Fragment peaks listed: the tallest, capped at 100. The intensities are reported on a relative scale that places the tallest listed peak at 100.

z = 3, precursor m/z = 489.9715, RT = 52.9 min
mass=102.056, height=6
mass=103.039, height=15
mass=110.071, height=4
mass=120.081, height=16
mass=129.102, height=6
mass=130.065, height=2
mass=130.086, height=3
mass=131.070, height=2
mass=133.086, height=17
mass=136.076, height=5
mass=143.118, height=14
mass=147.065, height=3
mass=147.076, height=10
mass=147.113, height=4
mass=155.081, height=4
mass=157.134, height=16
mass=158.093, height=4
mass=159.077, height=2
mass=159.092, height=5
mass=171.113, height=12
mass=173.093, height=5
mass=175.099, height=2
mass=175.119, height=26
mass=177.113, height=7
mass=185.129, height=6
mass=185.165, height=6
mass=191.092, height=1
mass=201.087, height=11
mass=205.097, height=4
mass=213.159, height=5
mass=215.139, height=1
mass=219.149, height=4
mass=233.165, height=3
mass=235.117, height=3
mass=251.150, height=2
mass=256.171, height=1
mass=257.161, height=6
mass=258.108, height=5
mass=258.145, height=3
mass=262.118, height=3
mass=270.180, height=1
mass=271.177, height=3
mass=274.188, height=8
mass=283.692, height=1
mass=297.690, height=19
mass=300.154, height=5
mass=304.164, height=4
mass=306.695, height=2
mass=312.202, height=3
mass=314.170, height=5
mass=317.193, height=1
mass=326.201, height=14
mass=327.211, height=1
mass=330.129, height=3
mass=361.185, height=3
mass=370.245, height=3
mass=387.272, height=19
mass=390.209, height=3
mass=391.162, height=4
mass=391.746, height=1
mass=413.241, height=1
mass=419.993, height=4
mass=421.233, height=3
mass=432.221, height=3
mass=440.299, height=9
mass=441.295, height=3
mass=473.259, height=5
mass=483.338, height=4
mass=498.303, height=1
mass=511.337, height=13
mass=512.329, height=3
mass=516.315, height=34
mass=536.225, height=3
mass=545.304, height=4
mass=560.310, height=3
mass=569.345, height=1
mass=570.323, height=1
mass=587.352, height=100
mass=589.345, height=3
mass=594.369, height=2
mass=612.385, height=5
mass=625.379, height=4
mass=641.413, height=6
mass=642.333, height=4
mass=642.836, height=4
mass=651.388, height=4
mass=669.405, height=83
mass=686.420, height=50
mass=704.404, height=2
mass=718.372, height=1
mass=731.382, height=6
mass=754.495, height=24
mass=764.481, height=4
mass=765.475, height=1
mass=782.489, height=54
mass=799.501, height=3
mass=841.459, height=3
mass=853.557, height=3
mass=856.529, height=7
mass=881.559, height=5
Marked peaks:
* 102.056 = Imm-E
* 143.118 = internal-VA-CO
* 155.081 = internal-AT-H2O
* 157.134 = internal-AL-CO
* 158.093 = y1-NH3
* 159.077 = internal-TG
* 171.113 = internal-VA
* 173.093 = internal-AT
* 175.119 = y1
* 185.129 = internal-AL
* 185.165 = internal-LV-CO
* 201.087 = internal-AE
* 213.159 = internal-LV
* 256.171 = b5²⁺
* 257.161 = y2-NH3
* 270.180 = internal-GLV
* 274.188 = y2
* 297.690 = b6-H2O²⁺
* 300.154 = internal-VAE
* 306.695 = b6²⁺
* 314.170 = internal-AEL
* 326.201 = b7-H2O²⁺
* 327.211 = b3
* 370.245 = y3-NH3
* 387.272 = y3
* 391.746 = b8²⁺
* 413.241 = internal-LVAE
* 440.299 = b4
* 483.338 = a5
* 498.303 = y4-H2O
* 511.337 = b5
* 516.315 = y4
* 569.345 = y5-H2O
* 570.323 = y5-NH3
* 587.352 = y5
* 589.345 = b12-NH3²⁺
* 594.369 = b6-H2O
* 612.385 = b6
* 641.413 = a7
* 651.388 = b7-H2O
* 669.405 = b7
* 686.420 = y6
* 754.495 = a8
* 764.481 = b8-H2O
* 782.489 = b8
* 799.501 = y7
* 853.557 = a9
* 856.529 = y8
* 881.559 = b9
Best hit: RVALATGLVAELVR 0.99
PTMs: none
Formula: C65H118N20O18
Calculated monoisotopic mass: 1466.8933 Da
Mass error: -0.4 ppm
Bonds covered: 11 of 13
Source protein: Uncharacterized protein (FRAAL5888, Q0RDF6)
Protein's organism: Frankia alni

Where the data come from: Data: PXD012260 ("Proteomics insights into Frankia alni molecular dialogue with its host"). The sample was taken from Frankia alni ACN14a. Conditions of this sample: strain: ACN14a. The protease here was trypsin. Mass spectrometer used: Q Exactive.